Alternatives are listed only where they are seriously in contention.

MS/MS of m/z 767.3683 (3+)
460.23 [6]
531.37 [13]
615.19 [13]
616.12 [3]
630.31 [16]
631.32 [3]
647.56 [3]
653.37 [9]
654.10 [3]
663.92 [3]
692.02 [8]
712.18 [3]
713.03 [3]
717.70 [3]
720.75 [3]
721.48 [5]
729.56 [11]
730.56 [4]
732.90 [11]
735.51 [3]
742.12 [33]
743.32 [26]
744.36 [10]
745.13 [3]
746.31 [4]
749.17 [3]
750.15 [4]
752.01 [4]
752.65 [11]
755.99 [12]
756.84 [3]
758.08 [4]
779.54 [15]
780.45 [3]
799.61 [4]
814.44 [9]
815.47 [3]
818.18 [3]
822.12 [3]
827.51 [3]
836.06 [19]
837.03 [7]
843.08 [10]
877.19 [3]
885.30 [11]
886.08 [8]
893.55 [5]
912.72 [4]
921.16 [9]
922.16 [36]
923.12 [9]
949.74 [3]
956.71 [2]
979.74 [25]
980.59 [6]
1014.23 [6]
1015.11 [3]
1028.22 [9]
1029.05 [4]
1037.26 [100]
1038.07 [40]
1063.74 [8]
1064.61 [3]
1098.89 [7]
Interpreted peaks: none made
Best match: not identified

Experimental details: The sample was prepared from Homo sapiens. Sample details: strain: JVM-3; material: cells; treatment: Siglec-7(R124A)-Fc binding-deficient control bait; extract: streptavidin pull-down of proximity-biotinylated proteins. Proteins were cut into peptides with trypsin. Acquisition: CID on LTQ Orbitrap Elite. Fragments were measured at unit resolution, so match them within 0.5 m/z.